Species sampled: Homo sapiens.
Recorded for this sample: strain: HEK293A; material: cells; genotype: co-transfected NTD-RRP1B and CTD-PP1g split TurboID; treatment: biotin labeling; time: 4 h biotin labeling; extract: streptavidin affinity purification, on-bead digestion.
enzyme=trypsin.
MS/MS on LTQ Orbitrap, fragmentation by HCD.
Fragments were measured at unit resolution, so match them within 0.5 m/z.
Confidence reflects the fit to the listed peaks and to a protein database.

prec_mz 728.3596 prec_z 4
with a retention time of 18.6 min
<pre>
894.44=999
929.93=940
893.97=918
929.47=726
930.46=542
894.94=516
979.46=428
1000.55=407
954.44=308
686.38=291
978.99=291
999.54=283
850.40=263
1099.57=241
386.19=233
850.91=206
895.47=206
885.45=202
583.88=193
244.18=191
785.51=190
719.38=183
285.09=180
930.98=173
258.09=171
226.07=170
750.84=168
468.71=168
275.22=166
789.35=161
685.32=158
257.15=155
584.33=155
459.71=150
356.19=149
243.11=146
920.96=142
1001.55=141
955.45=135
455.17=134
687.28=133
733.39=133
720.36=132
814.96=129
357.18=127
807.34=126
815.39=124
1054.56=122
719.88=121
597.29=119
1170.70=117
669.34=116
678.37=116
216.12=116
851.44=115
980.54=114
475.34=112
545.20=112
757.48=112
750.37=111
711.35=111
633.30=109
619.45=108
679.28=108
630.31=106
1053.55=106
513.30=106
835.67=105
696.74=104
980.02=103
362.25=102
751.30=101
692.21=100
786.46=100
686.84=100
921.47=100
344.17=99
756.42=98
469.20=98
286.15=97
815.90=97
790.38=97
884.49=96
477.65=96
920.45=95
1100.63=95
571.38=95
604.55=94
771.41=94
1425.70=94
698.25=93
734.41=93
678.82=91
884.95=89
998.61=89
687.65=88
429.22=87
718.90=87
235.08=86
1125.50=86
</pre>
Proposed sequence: NKTSTTSSM[+15.9949]VASAEQPRGNVDEELSKK
Match probability: 99%
Next best: none in contention
Modified residues: oxidation on M9
Molecular formula: C117H200N36O48S
Protein: Protein phosphatase inhibitor 2 (PPP1R2, P41236)
Measured neutral mass: 2909.409 Da
Identified fragments: b4 2+ = 216.12; b2-NH3 = 226.07; b2 = 243.11; y2-H2O = 257.15; y2 = 275.22; b3 = 344.17; y3 = 362.25; y4 = 475.34; y5 = 604.55; b6 = 633.30; y6 = 733.39; y13 2+ = 750.37; b8-H2O = 789.35; b8-H2O isotope = 790.38; b8 = 807.34; y14 2+ = 814.96; y16 2+ = 894.44; y17 2+ = 929.93; b9 = 954.44; b9 isotope = 955.45; y18 2+ = 979.46; b10 = 1053.55